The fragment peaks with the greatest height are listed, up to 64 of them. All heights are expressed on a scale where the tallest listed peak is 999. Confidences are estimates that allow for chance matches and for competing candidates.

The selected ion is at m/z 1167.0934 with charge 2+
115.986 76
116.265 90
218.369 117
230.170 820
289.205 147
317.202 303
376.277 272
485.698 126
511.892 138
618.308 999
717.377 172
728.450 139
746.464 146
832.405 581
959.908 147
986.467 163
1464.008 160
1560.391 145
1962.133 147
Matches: {"[+229.1629]-SWDVDPGVC[+57.0215]NLDEQLK[+229.1629]": "strong"}
Chemical formula: C96[13C]8H163N23[15N]2O33S; Monoisotopic mass: 2332.1775 Da; Explained intensity: 77%; Bond coverage: 7 of 15; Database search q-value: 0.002
Peak annotations: 230.170: tag ion | 289.205: a1 | 317.202: b1 | 376.277: y1 | 618.308: b3 | 717.377: b4 | 728.450: y4-H2O | 746.464: y4 | 832.405: b5 | 986.467: b7

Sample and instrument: Taxonomy: Homo sapiens. The sample: material: secretome (cell culture supernatant). The digest was prepared with trypsin. For these measurements the instrument was Q Exactive.